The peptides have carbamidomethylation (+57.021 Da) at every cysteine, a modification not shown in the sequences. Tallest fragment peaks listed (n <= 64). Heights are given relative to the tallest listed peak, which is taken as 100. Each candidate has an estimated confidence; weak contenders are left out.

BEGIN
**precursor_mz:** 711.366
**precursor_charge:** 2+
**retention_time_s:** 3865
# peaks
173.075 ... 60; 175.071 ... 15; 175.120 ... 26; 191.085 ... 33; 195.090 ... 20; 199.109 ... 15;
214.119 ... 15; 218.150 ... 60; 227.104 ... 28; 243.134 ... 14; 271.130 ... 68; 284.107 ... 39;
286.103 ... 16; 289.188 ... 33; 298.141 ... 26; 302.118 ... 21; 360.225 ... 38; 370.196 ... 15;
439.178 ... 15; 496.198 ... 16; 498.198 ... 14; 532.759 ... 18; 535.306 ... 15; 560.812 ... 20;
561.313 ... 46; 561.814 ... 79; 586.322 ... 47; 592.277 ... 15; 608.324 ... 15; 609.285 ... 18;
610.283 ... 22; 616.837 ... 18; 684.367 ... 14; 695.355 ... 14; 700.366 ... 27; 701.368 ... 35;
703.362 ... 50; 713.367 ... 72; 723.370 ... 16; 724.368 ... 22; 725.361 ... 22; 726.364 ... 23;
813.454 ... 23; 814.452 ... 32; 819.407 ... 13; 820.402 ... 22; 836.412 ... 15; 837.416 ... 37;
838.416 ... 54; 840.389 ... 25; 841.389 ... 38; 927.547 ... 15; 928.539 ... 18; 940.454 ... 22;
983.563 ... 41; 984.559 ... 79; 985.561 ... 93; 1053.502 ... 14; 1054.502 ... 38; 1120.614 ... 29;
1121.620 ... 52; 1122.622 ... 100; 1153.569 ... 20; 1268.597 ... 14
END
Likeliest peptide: [Delta:H(2)C(2)]-M[Oxidation]QHGLINPEAAAK (0.65)
Observed mass: 1420.717 Da
Assignments: y2 (218.150); y3 (289.188); y4 (360.225); y6 (586.322); y7 (700.366); y8 (813.454); y10 (983.563); y11 (1120.614); y11^2+ (560.812); b2 (302.118); b3 (439.178); b4 (496.198); b5 (609.285); b7 (836.412); b2-18 (284.107); AAA internal (214.119); PEA internal (298.141)

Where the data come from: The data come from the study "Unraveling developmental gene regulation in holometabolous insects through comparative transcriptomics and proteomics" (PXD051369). The sample material stems from Bombyx mori. Sample details: material: whole animal; time: pupa, day 3 post-pupation; stage: pupa. The protein sample was treated with trypsin for digestion. Instrument: Orbitrap Exploris 480 (fragmentation by HCD).